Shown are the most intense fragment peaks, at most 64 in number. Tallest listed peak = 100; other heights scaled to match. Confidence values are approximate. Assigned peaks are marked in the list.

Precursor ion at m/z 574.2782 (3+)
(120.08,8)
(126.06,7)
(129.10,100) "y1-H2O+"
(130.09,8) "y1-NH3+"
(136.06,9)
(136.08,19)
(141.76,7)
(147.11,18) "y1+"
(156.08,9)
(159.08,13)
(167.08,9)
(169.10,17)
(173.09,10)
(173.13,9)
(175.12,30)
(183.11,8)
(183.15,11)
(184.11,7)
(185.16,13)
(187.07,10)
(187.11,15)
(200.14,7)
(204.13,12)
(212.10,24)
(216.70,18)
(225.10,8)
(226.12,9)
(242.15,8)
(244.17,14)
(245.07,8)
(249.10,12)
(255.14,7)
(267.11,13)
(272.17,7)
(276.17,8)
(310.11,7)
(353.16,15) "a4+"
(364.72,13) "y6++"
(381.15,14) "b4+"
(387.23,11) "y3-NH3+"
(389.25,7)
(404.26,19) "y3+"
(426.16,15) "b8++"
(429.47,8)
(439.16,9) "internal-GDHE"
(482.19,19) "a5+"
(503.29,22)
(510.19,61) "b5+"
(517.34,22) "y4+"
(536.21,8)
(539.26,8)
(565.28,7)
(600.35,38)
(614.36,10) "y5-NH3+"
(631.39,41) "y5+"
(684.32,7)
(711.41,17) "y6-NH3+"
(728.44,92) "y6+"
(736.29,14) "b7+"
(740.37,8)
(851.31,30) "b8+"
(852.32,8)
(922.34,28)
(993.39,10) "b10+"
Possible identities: {"AGDHEPEDAAPNITRK": "near certain, 99%"}
Modified residues: none | Share of listed intensity explained: 51% | Bonds covered: 9 of 15 | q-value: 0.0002 | Source protein: Pre-mRNA-splicing factor cwf18 (CNMCM8927_003985, A0AAN5YFC0) | Residues: 40-55 | Neutral mass: 1719.813 Da | Stretches of unproven order: A1-H4, P6-E7, T14-R15

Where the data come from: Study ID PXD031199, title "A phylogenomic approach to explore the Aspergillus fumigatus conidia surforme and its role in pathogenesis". The proteins underwent trypsin digestion. Mass spectrometer used: Q Exactive HF.